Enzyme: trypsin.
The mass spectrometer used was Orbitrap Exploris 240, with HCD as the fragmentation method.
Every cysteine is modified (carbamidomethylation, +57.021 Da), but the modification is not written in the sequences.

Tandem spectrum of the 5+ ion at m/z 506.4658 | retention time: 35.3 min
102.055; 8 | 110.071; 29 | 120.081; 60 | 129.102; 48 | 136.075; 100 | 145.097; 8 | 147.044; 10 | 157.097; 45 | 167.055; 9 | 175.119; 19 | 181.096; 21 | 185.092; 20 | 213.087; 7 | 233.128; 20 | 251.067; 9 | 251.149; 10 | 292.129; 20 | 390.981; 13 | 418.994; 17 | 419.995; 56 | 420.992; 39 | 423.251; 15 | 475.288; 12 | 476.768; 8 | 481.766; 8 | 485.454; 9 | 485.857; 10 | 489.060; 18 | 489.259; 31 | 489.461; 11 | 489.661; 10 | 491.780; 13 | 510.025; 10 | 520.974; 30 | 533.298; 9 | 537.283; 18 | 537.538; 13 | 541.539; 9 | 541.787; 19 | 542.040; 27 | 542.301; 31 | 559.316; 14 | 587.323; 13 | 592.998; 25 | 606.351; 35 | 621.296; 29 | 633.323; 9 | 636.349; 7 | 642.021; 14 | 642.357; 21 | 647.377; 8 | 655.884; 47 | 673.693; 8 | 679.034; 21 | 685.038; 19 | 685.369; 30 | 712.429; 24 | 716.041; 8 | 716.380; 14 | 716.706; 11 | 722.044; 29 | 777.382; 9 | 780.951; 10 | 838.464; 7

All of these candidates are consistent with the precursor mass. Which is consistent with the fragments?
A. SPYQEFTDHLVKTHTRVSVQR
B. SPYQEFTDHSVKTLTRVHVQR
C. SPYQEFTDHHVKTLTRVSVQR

A
Ion matches (b and y): 16 for A, 11 for B and 12 for C.

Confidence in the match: firm
Ions assigned:
102.06 → imm E
110.07 → imm H
120.08 → imm F
136.08 → imm Y
157.10 → a2
175.12 → y1
185.09 → b2
251.15 → int. HL
292.13 → int. YQ
423.25 → y7++
475.29 → y12+++
489.06 → y20^5
489.26 → y20^5 iso1
489.46 → y20^5 iso2
489.66 → y20^5 iso3
491.78 → y8++
520.97 → y13+++
533.30 → y9-H2O++
542.30 → y9++
559.32 → y14+++
593.00 → y15+++
606.35 → y10++
642.02 → y16+++
642.36 → y16+++ iso1
647.38 → y11-NH3++
655.88 → y11++
685.04 → y17+++
685.37 → y17+++ iso1
712.43 → y12++
780.95 → y13++
838.46 → y14++